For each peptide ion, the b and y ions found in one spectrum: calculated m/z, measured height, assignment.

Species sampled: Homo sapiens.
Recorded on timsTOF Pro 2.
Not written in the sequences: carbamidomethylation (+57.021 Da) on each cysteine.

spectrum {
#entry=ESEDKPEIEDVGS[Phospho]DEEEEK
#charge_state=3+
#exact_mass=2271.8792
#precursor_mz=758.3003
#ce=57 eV
       m/z        int Annotation
--------------------------------
   217.082        476         b2
   276.155        289         y2
   346.124        212         b3
   405.198        571         y3
   408.175         32       b7²⁺
   461.151        493         b4
   473.158        199       y7²⁺
   501.669        259       y8²⁺
   529.238        145       b9²⁺
   534.241        999         y4
   551.203        316       y9²⁺
   586.751        237      b10²⁺
   589.246        660         b5
   608.716        164      y10²⁺
   636.286        167      b11²⁺
   663.283        560         y5
   664.796        117      b12²⁺
   673.238        169      y11²⁺
   686.299        590         b6
   729.780        159      y12²⁺
   778.310        785         y6
   805.809        167      b14²⁺
   815.342        449         b7
   842.827        204      y14²⁺
   906.875        120      y15²⁺
   928.426        269         b8
   945.308        429         y7
   964.388        239      y16²⁺
  1002.330        802         y8
  1028.910        145      y17²⁺
  1057.468        237         b9
  1072.426        189      y18²⁺
  1101.398        207         y9
  1172.495        929        b10
  1216.425        169        y10
  1271.564        115        b11
  1328.585        107        b12
  1345.468        219        y11
  1458.552         55        y12
  1684.647        115        y14
  1812.742         60        y15
}

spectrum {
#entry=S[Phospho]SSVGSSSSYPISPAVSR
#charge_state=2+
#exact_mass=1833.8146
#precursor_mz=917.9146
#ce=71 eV
       m/z        int Annotation
--------------------------------
   262.151        449         y2
   342.070        584         b3
   361.219        525         y3
   529.309        762         y5
   585.192        491         b6
   616.341        517         y6
   826.478        999         y8
   989.541        610         y9
  1076.573        542        y10
  1163.605        432        y11
  1219.488        415        b12
  1250.638        381        y12
  1337.670         76        y13
  1394.691        711        y14
  1573.678        390        b16
}

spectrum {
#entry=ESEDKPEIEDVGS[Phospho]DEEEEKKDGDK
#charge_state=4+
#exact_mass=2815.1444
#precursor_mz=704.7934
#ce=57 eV
       m/z        int Annotation
--------------------------------
   217.082        210         b2
   217.598         29       y4²⁺
   262.140        169         y2
   295.127         23       b5²⁺
   319.161        935         y3
   345.693        106       y6²⁺
   346.124         56         b3
   408.175          8       b7²⁺
   410.214         69       y7²⁺
   434.188        999         y4
   461.151        177         b4
   464.717         30       b8²⁺
   474.735         32       y8²⁺
   529.238         54       b9²⁺
   539.257        118       y9²⁺
   562.283        885         y5
   586.751         18      b10²⁺
   589.246         41         b5
   603.778        232      y10²⁺
   636.286         66      b11²⁺
   661.291         81      y11²⁺
   686.299        161         b6
   690.378        440         y6
   744.791         57      y12²⁺
   748.295         45      b13²⁺
   773.301         70      y13²⁺
   815.342        149         b7
   819.421        299         y7
   822.835        176      y14²⁺
   870.330         37      b15²⁺
   880.349         81      y15²⁺
   928.426        160         b8
   944.870         17      y16²⁺
   948.463        286         y8
   999.373         21      b17²⁺
  1001.412         29      y17²⁺
  1057.468         69         b9
  1065.934         38      y18²⁺
  1077.506        274         y9
  1114.460         35      y19²⁺
  1172.495         97        b10
  1178.507         15      y20²⁺
  1206.548        166        y10
  1271.564         26        b11
  1321.575         51        y11
  1328.585         17        b12
  1488.574          8        y12
  1545.595         36        y13
  1610.610         20        b14
  1644.664          8        y14
  1759.691         26        y15
  1888.733          7        y16
}